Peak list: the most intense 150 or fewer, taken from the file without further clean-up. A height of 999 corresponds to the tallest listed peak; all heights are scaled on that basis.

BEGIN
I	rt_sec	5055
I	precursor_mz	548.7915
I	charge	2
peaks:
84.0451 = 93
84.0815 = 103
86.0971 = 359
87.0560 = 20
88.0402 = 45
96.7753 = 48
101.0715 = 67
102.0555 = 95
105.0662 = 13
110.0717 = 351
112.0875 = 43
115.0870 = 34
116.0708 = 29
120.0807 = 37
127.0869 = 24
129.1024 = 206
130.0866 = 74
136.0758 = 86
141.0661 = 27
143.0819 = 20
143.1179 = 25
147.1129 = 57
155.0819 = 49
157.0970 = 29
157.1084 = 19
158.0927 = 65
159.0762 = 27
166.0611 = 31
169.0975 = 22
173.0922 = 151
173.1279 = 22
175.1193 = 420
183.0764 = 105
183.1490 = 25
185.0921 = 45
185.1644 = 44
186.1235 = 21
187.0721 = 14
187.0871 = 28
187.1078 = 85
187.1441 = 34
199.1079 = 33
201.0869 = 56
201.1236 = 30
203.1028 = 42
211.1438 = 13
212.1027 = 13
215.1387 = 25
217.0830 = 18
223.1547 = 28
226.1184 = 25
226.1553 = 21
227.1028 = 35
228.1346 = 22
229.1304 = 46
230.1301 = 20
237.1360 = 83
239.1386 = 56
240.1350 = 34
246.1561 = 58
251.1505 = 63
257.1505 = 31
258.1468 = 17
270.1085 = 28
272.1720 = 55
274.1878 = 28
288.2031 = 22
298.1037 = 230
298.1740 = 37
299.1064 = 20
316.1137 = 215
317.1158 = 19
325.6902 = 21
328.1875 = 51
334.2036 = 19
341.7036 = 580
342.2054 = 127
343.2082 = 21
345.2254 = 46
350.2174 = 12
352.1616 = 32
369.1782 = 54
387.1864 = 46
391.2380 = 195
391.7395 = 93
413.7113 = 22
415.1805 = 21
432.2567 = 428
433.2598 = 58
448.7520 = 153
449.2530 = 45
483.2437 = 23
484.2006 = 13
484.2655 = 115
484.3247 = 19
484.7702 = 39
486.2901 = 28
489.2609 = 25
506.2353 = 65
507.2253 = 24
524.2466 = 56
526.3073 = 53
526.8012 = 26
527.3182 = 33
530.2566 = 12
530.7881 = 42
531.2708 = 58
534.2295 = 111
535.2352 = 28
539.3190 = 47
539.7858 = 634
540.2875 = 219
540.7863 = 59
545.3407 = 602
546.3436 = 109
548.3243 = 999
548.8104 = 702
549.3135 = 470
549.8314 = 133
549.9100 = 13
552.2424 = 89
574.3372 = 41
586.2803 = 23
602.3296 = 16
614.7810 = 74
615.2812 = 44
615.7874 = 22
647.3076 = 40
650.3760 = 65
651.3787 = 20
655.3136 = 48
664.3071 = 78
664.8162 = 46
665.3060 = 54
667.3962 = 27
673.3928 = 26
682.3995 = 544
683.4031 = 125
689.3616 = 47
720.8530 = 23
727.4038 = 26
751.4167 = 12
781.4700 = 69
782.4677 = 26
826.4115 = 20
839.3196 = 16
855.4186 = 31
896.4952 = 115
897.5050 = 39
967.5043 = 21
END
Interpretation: EADVHLSVAR [99%]
Calculated mass: 1095.5673 Da; Mass error: +1.1 ppm; Share of listed intensity explained: 58%; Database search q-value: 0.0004; Order not shown by the fragments: none
Interpreted peaks: 84.05 -> E-H2O immonium, 86.10 -> L/I immonium, 88.04 -> D immonium, 102.06 -> a1, 110.07 -> H immonium, 112.09 -> R-NH3 immonium, 157.11 -> y1-H2O, 158.09 -> y1-NH3, 159.08 -> internal AD-CO, 169.10 -> internal SV-H2O, 173.09 -> a2, 173.13 -> internal LS-CO, 175.12 -> y1, 183.08 -> b2-H2O, 187.07 -> internal AD, 187.11 -> internal SV, 201.09 -> b2, 201.12 -> internal LS, 223.15 -> internal HL-CO, 229.13 -> y2-NH3, 237.14 -> internal VH, 240.14 -> internal SVA-H2O, 246.16 -> y2, 251.15 -> internal HL, 258.15 -> internal SVA, 298.10 -> b3-H2O, 299.11 -> b3-H2O 13C, 316.11 -> b3, 317.12 -> b3 13C, 341.70 -> y6++, 342.21 -> y6++ 13C, 345.23 -> y3, 350.22 -> internal VHL, 352.16 -> internal DVH, 387.19 -> a4, 391.24 -> y7++, 391.74 -> y7++ 13C, 415.18 -> b4, 432.26 -> y4, 433.26 -> y4 13C, 448.75 -> y8++, 449.25 -> y8++ 13C, 484.27 -> y9++, 484.77 -> y9++ 13C, 524.25 -> a5, 534.23 -> b5-H2O, 535.24 -> b5-H2O 13C, 539.79 -> precursor-H2O++, 540.29 -> precursor-H2O++ 13C, 540.79 -> precursor-H2O++ 13C2, 545.34 -> y5, 546.34 -> y5 13C, 552.24 -> b5, 682.40 -> y6, 683.40 -> y6 13C, 781.47 -> y7, 782.47 -> y7 13C, 896.50 -> y8, 897.51 -> y8 13C

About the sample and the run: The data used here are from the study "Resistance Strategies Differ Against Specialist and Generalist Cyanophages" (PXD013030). Sample conditions: organism: Synechococcus; treatment: cyanophage infection. Digestion: trypsin. Instrument and fragmentation method: Q Exactive, HCD.